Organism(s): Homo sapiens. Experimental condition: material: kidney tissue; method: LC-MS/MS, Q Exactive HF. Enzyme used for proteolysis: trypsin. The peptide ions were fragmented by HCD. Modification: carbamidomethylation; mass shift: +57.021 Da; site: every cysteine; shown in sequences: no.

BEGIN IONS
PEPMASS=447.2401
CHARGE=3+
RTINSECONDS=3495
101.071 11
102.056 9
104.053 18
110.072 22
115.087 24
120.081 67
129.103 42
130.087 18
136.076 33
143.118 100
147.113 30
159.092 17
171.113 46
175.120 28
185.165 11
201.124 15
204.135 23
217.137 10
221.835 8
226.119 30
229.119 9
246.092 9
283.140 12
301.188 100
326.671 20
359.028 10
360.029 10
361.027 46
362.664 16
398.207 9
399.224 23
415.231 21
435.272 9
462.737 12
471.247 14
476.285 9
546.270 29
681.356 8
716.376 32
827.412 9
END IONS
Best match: AVLDPQGLMNPGK [99%]
Modifications: none | Protein: Probable D-lactate dehydrogenase, mitochondrial (LDHD, Q86WU2) | Organism: Homo sapiens | Order taken from the database: A1-V2, L3-D4, P5-Q6
Peak labels: 143.118 [a2] | 301.188 [y3] | 171.113 [b2] | 129.103 [y1-H2O] | 716.376 [y7] | 226.119 [PQ internal] | 147.113 [y1] | 546.270 [y5] | 399.224 [b4] | 204.135 [y2] | 415.231 [y4] | 104.053 [imm M] | 130.087 [y1-NH3] | 201.124 [LD-CO internal] | 471.247 [y9 2+] | 462.737 [y9-NH3 2+] | 283.140 [PQG internal] | 101.071 [imm Q] | 827.412 [y8-NH3] | 229.119 [LD internal] | 246.092 [MN internal] | 398.207 [y4-NH3] | 681.356 [b7]